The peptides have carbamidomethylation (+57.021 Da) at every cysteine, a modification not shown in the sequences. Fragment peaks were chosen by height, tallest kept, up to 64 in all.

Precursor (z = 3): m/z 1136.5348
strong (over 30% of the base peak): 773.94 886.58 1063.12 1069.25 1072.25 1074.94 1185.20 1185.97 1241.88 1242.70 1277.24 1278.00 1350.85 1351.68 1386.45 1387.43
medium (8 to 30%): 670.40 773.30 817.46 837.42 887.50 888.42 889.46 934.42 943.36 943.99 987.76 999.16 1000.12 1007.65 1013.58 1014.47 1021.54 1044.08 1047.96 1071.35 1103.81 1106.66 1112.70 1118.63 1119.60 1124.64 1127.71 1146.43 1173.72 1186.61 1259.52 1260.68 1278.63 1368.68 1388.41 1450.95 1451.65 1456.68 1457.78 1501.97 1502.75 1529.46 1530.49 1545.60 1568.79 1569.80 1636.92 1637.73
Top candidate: VSYGTEAFAINLQQNPEPCDGEVAFHFNPR (confidence 99%)
Modified residues: only the fixed ones
Mass error: +4.4 ppm
Matched intensity: 49%
Order taken from the database: Y3-T5, N11-L12, P16-E17, P18-D20, H26-N28, P29-R30
Ion assignments: y5 (670.40), y13(2+) (773.30), y6 (817.46), b8-H2O (837.42), y15(2+) (886.58), y16(2+) (943.36), y8 (987.76), y17(2+) (1007.65), b10-H2O (1021.54), y18(2+) (1071.35), y28(3+) (1074.94), y29(3+) (1103.81), b21(2+) (1146.43), y10 (1173.72), y20(2+) (1185.20), y21(2+) (1241.88), b23(2+) (1260.68), y22(2+) (1277.24), y23(2+) (1350.85), y24(2+) (1386.45), y25(2+) (1450.95), y13 (1545.60), b28(2+) (1568.79), b15 (1636.92), b15 iso1 (1637.73)

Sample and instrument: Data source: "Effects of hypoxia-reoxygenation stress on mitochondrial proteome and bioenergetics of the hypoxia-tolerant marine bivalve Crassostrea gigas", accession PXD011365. The sample comes from Magallana gigas. Conditions of this sample: material: gill mitochondria; extract: phosphoprotein-enriched mitochondrial proteins. Digestion: trypsin. Fragment m/z values are accurate only to about 0.5.